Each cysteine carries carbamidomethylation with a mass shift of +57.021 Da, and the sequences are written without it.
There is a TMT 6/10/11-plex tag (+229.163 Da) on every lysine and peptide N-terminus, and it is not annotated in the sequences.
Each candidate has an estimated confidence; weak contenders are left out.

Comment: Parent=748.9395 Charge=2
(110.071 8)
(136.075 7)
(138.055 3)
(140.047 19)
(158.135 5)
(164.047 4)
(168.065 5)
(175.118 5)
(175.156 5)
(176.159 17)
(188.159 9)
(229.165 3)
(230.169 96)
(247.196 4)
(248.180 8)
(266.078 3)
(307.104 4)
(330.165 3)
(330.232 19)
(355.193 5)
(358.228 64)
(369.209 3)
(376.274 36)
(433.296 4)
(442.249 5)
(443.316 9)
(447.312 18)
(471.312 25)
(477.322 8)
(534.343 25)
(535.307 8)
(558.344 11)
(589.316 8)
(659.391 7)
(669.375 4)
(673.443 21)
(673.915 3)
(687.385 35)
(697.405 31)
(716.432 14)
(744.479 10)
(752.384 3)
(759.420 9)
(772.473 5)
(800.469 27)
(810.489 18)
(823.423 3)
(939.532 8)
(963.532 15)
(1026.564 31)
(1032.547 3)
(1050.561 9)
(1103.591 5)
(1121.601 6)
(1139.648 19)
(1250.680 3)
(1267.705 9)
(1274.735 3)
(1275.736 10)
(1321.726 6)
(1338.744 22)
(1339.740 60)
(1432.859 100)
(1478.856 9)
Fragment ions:
376.274 → y1
447.312 → y2
534.343 → y3
697.405 → y4
810.489 → y5
939.532 → y6
1026.564 → y7
1139.648 → y8
358.228 → b1
471.312 → b2
558.344 → b3
687.385 → b4
800.469 → b5
963.532 → b6
1050.561 → b7
1121.601 → b8
669.375 → b4-H2O
1032.547 → b7-H2O
1103.591 → b8-H2O
330.232 → a1
443.316 → a2
659.391 → a4
772.473 → a5
330.165 → int ISE
136.075 → immonium Y
230.169 → intact tag
Shortlist:
1) QISEIYSAK (confident, 99%)
Modifications: only the fixed ones
Chemical formula: C62[13C]8H115N13[15N]2O20
Mass error: -0.5 ppm
Explained intensity: 56%
Protein: Tr-type G domain-containing protein (NEMVEDRAFT_v1g162182, A7RSB9)
Protein positions: 216-224
Taxon: Nematostella vectensis
Measured neutral mass: 1495.864 Da
Residues whose order the peaks leave open: none

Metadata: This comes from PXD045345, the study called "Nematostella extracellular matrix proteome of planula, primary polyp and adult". Sample origin: Nematostella vectensis. Proteolytic enzyme: trypsin. Mass spectrometer: Q Exactive.